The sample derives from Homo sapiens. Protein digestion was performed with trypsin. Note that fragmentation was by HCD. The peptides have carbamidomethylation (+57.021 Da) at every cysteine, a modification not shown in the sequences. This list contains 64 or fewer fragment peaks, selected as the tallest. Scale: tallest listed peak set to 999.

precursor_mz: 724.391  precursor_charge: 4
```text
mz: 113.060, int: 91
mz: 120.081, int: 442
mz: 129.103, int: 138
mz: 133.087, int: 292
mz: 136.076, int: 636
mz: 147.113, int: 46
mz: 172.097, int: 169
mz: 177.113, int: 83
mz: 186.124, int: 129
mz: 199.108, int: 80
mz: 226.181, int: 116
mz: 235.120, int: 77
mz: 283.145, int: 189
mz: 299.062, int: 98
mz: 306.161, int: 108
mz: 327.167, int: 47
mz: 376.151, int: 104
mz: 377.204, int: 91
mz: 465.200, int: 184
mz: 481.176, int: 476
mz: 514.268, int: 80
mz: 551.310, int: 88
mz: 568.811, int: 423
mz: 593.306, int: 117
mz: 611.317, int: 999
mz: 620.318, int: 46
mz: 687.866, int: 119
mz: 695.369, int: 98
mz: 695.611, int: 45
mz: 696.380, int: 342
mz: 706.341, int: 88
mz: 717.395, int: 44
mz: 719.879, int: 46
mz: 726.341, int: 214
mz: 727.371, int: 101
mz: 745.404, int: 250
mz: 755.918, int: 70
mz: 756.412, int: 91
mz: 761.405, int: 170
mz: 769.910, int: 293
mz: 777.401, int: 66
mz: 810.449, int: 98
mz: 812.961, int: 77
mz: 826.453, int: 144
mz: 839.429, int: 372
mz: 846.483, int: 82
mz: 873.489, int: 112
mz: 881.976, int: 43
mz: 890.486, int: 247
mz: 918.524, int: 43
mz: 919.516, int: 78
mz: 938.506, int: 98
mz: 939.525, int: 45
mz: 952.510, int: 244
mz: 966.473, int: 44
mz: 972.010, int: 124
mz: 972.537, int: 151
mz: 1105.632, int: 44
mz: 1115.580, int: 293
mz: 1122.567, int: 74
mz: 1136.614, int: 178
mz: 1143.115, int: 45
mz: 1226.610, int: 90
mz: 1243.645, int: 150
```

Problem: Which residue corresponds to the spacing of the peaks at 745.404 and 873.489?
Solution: Here the gap is 128.085, a match for lysine (K) with its residue mass of 128.095.

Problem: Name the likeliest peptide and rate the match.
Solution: EAFRAGLKVSFANFIQYLLDPHTEK (very high, 99%)

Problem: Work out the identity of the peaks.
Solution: 611.32 y5+, 136.08 immonium Y, 120.08 immonium F, 839.43 y7+, 696.38 b13++, 769.91 b14++, 1115.58 y9+, 745.40 b7+, 890.49 b16++, 952.51 y8+, 726.34 y6+, 761.41 b14-NH3++, 1243.65 y10+, 826.45 b15++, 129.10 y1-H2O+, 972.01 b17++, 687.87 b13-NH3++, 593.31 y5-H2O+, 873.49 b8+, 306.16 y5++, 377.20 y3+, 1226.61 y10-NH3+, 551.31 b15+++, 514.27 y4+, 235.12 internal PH, 147.11 y1+, 719.88 precursor-H2O++++, 717.40 y18+++, 881.98 b16-NH3++

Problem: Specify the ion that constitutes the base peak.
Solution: The ion observed at m/z 611.317 is y5+. It represents the last 5 residues (PHTEK), charge 1+.

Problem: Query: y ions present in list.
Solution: y1, y3, y4, y5, y6, y7, y8, y9, y10 and y18.